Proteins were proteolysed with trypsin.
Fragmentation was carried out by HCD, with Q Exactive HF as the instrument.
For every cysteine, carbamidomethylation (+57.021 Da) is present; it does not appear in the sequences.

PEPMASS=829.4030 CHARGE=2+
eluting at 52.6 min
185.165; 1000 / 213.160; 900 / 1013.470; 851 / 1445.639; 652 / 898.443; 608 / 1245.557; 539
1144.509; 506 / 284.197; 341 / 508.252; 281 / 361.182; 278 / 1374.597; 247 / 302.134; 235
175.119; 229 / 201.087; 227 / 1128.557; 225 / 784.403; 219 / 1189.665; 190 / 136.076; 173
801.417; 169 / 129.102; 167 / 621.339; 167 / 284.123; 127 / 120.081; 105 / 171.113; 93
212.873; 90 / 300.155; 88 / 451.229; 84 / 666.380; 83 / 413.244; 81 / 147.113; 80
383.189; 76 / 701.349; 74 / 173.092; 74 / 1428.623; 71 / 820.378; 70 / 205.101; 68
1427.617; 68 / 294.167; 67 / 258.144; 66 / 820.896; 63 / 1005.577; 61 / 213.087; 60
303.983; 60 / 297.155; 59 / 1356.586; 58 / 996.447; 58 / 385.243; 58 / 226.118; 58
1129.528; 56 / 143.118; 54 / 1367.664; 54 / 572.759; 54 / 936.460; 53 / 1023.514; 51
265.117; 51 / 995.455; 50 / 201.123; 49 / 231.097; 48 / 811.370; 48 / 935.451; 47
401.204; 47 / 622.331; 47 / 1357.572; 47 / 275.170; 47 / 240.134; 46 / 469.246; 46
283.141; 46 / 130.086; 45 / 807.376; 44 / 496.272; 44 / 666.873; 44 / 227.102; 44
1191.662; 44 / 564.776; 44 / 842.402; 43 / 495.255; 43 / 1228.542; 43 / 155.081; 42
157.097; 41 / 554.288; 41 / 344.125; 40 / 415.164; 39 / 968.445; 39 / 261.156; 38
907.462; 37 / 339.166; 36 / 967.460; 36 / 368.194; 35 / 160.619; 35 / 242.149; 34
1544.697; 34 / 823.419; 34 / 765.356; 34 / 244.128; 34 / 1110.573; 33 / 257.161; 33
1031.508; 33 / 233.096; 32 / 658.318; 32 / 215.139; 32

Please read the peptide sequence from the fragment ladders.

A precursor at m/z 829.4030 with charge 2+ means a neutral mass of 1656.791 Da.

y series, read from the C-terminus, beginning at water plus a proton (19.018):
y1 175.119: +156.101 = R
y? 361.182: +186.063 = perhaps W, or A + D, or E + G (order unknown)
y? 508.252: +147.070 = F
y? 621.339: +113.087 = L/I
y? 784.403: +163.064 = Y
y? 898.443: +114.040 = N
y? 1013.470: +115.027 = a gap consistent with D
y? 1144.509: +131.039 = M
y? 1245.557: +101.048 = T
y? 1374.597: +129.040 = E
y? 1445.639: +71.042 = A
y? 1544.697: +99.058 = V
Step from the last y ion to MH+: 113.10 = L/I

b series, read from the N-terminus, starting from a proton (1.007):
b2 213.160: +212.153 = perhaps L/I + V (order unknown)
b3 284.197: +71.037 = A
b4 413.244: +129.047 = E

The steps fix LVAETM{115.027}NYLF{186.063}R, where a mass stands for residues that they leave open. L stands for leucine or isoleucine, which have the same mass.

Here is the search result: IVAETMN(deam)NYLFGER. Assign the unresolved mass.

- N(deam): calculated 115.027, observed 115.027
- GE: calculated 186.064, observed 186.063
Calculated mass 1656.782 Da; observed 1656.791 Da.

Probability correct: 99%
Peaks accounted for: 120.081 -> immonium F; 136.076 -> immonium Y; 143.118 -> int VA-CO; 171.113 -> int VA; 173.092 -> int AE-CO; 175.119 -> y1; 185.165 -> a2; 201.087 -> int AE; 205.101 -> int TM-CO; 213.087 -> int ET-H2O; 213.160 -> b2; 231.097 -> int ET; 233.096 -> int TM; 284.123 -> int AET-H2O; 284.197 -> b3; 300.155 -> int VAE; 302.134 -> int AET; 361.182 -> y3; 385.243 -> a4; 401.204 -> int VAET; 413.244 -> b4; 496.272 -> b5-H2O; 508.252 -> y4; 572.759 -> y9++; 621.339 -> y5; 784.403 -> y6; 898.443 -> y7; 995.455 -> y8-H2O; 996.447 -> y8-NH3; 1013.470 -> y8; 1144.509 -> y9; 1228.542 -> y10-NH3; 1245.557 -> y10; 1356.586 -> y11-H2O; 1357.572 -> y11-NH3; 1374.597 -> y11; 1427.617 -> y12-H2O; 1428.623 -> y12-NH3; 1445.639 -> y12; 1544.697 -> y13